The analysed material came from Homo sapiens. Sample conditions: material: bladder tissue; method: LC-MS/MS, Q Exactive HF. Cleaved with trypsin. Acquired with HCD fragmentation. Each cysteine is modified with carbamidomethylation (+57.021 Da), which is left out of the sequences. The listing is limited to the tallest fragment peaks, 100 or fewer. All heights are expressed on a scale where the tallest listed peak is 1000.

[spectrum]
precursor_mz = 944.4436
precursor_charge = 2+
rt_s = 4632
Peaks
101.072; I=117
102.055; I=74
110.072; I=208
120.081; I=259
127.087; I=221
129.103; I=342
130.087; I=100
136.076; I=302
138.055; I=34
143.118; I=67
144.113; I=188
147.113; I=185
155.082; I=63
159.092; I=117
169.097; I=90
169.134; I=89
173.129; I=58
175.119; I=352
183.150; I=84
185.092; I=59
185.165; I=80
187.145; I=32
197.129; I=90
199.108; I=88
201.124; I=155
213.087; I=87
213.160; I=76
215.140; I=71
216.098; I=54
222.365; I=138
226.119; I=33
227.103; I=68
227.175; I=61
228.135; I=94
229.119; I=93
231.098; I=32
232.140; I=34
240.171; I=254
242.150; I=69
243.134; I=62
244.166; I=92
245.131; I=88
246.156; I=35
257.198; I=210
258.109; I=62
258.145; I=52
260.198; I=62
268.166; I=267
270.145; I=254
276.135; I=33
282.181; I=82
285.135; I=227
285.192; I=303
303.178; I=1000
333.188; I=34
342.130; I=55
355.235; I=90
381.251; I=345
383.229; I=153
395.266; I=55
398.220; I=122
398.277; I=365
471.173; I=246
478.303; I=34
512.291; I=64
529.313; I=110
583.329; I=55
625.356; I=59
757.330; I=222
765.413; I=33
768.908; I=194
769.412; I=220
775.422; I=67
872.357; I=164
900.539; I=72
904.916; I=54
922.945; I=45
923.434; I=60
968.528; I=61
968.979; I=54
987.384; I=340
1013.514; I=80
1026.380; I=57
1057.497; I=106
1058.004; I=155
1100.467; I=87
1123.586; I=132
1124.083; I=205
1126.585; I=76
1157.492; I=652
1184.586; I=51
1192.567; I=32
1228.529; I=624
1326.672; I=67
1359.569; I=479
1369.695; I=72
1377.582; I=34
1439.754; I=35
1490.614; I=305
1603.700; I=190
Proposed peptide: (carb)-KLLMMAGIDDCYTSAR
Certainty: 99%
Other possibilities: n/a
Theoretical neutral mass: 1886.8689 Da | Mass error: +2.0 ppm | Bonds covered: 12 of 15 | Source protein: Small ribosomal subunit protein uS5 (RPS2, P15880) | Neutral mass: 1886.873 Da | Order taken from the database: K1-L2, C11-T13
Identified fragments: y1 at 175.119, y2 at 246.156, y3 at 333.188, y6 at 757.330, y7 at 872.357, y8 at 987.384, y9 at 1100.467, y10 at 1157.492, y11 at 1228.529, y12 at 1359.569, y13 at 1490.614, y14 at 1603.700, b2 at 285.192, b3 at 398.277, b4 at 529.313, b2-NH3 at 268.166, b3-NH3 at 381.251, b4-NH3 at 512.291, a1 at 144.113, a2 at 257.198, int AGI at 242.150, Imm-Y at 136.076